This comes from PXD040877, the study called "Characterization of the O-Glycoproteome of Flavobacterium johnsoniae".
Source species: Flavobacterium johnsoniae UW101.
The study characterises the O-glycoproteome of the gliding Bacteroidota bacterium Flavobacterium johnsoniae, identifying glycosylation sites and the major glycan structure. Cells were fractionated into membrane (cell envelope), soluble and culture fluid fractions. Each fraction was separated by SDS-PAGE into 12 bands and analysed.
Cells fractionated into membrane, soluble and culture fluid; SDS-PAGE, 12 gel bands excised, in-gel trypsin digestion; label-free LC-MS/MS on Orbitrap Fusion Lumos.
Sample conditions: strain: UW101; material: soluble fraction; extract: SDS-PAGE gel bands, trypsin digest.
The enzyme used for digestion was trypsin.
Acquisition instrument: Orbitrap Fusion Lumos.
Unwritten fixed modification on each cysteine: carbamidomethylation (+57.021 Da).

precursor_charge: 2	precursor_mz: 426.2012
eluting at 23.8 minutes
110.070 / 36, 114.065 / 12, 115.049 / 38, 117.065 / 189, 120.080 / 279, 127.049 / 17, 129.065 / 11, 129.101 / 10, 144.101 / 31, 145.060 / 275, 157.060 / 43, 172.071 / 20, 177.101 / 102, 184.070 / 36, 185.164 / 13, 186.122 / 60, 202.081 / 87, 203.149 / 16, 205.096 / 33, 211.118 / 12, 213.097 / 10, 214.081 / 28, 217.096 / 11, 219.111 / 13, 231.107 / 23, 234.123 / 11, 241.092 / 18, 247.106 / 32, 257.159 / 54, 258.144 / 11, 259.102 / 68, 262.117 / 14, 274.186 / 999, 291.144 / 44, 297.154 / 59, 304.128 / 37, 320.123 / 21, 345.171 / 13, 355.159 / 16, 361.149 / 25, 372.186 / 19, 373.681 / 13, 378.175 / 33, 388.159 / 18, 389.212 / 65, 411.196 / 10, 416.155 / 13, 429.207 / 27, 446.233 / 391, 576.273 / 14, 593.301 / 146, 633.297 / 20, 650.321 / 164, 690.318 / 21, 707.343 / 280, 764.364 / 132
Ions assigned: 115.049 = int(GG) | 117.065 = a2 | 120.080 = immonium F | 127.049 = b2-H2O | 145.060 = b2 | 172.071 = int(GGG) | 177.101 = int(GF-CO) | 184.070 = b3-H2O | 186.122 = y1-NH3 | 202.081 = b3 | 203.149 = y1 | 205.096 = int(GF) | 231.107 = a4 | 241.092 = b4-H2O | 257.159 = y2-NH3 | 259.102 = b4 | 262.117 = int(GGF) | 274.186 = y2 | 297.154 = y5(2+) | 320.123 = int(FGD) | 345.171 = y7-H2O(2+) | 372.186 = y3-NH3 | 373.681 = y8-H2O(2+) | 388.159 = b5-H2O | 389.212 = y3 | 429.207 = y4-NH3 | 446.233 = y4 | 576.273 = y5-NH3 | 593.301 = y5 | 633.297 = y6-NH3 | 650.321 = y6 | 690.318 = y7-NH3 | 707.343 = y7 | 764.364 = y8
Leading candidate: SGGGFGDAR(me2) (highly likely, 90%)
PTMs: dimethylation on R9; Elemental formula: C35H54N12O13; Calculated monoisotopic mass: 850.3933 Da; Precursor mass error: -6.4 ppm; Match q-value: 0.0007; Protein's organism: Flavobacterium johnsoniae; Order not fixed by the main ion series: none